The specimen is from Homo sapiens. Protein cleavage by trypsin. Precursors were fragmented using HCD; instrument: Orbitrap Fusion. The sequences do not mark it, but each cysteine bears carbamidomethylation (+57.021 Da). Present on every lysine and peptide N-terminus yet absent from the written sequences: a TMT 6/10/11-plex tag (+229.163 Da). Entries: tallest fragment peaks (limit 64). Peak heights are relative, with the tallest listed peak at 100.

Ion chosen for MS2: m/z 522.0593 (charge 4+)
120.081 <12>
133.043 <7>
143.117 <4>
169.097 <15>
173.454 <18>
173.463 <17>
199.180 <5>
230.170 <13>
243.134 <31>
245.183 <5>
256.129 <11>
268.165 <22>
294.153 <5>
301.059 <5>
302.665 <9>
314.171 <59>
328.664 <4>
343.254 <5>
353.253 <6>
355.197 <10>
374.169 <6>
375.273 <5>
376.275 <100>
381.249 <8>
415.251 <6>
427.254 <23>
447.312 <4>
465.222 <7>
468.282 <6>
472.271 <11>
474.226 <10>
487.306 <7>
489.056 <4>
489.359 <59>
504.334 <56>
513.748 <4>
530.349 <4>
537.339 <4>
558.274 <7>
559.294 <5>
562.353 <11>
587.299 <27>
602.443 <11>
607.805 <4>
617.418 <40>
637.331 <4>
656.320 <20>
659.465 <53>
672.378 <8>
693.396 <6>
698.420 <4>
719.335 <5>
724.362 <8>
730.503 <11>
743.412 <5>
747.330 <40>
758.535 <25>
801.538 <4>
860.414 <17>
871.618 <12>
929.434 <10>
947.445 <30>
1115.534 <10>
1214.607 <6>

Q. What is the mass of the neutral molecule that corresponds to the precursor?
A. It is 2084.208 Da, since (m/z − 1.00728) × 4 gives that value.

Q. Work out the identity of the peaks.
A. 376.275 y1; 489.359 y2; 245.183 y2²⁺; 602.443 y3; 659.465 y4; 758.535 y5; 871.618 y6; 415.251 b2; 472.271 b3; 587.299 b4; 747.330 b5; 860.414 b6; 947.445 b7; 1115.534 b9; 1214.607 b10; 929.434 b7-H2O; 719.335 a5; 169.097 internal PA; 256.129 internal SPA; 268.165 internal PAV; 355.197 internal SPAV; 381.249 internal PAVI; 537.339 internal PAVIVG; 133.043 C(cam) immonium; 230.170 cleaved tag

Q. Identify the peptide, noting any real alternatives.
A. NAGN[+0.9840]CLSPAVIVGLLK (near certain, 98%)